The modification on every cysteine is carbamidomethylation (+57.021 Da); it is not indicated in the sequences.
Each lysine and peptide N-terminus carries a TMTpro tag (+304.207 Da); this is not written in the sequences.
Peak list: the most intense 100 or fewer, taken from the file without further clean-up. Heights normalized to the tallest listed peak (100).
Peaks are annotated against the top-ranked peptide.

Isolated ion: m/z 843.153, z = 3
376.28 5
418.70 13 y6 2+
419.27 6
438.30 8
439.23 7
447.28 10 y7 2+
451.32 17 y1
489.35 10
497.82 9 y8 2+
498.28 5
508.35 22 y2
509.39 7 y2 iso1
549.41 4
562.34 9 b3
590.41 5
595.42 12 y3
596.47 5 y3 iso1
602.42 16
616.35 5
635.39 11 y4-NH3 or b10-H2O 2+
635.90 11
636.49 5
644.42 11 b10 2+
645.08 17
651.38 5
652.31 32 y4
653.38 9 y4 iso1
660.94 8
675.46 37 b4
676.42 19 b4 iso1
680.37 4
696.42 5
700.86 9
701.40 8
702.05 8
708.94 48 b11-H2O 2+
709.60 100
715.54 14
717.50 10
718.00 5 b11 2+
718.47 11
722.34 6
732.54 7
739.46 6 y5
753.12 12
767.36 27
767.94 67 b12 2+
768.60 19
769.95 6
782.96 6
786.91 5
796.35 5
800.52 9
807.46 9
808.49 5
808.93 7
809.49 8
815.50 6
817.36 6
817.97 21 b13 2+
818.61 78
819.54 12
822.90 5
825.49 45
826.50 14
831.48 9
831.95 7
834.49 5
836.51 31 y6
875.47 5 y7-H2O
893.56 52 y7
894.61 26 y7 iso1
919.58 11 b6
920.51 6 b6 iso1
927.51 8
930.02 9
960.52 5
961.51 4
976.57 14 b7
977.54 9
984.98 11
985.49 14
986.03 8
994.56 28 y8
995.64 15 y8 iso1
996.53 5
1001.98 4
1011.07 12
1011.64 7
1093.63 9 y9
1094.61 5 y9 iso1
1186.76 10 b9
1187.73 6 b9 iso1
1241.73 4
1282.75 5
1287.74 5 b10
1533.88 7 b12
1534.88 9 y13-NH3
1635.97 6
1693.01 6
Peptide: SAVLPFGPLTFVTGPSGSGK, probability 99%
Mods: only the fixed ones | Elemental formula: C105[13C]14H189N23[15N]4O32 | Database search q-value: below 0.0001 | From protein: BldA-regulated nucleotide binding protein (KY5_6094, A0A291QHN2) | Residues: 34-53 | Order taken from the database: S1-V3, P5-F6, P8-L9

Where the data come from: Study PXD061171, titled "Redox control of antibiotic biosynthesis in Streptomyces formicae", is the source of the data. Species: Streptomyces formicae. Proteins were digested with trypsin. Mass spectrometer: Orbitrap Eclipse. Fragmentation method: CID. Fragment masses are of low resolution, good to about 0.5 m/z.